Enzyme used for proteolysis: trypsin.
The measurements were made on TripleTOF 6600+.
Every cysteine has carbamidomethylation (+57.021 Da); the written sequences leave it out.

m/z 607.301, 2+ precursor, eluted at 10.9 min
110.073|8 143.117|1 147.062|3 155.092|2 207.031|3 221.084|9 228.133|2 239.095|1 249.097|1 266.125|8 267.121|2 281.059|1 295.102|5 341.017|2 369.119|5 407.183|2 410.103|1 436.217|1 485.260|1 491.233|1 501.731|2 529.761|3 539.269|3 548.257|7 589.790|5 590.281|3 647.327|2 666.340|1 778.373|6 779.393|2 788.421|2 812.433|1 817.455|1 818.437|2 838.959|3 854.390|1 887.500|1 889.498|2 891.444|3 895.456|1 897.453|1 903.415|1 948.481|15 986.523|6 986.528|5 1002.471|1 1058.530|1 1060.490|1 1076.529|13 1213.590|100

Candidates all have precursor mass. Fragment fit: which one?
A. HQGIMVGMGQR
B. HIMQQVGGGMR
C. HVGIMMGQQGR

A: HQGIMVGMGQR.

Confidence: 0.99
Identified fragments: {"110.07": "imm. H", "249.10": "b(2)-NH3", "266.13": "b(2)", "491.23": "y(4)", "548.26": "y(5)", "647.33": "y(6)", "666.34": "b(6)", "778.37": "y(7)", "854.39": "b(8)", "891.44": "y(8)", "948.48": "y(9)", "1076.53": "y(10)", "1213.59": "prec"}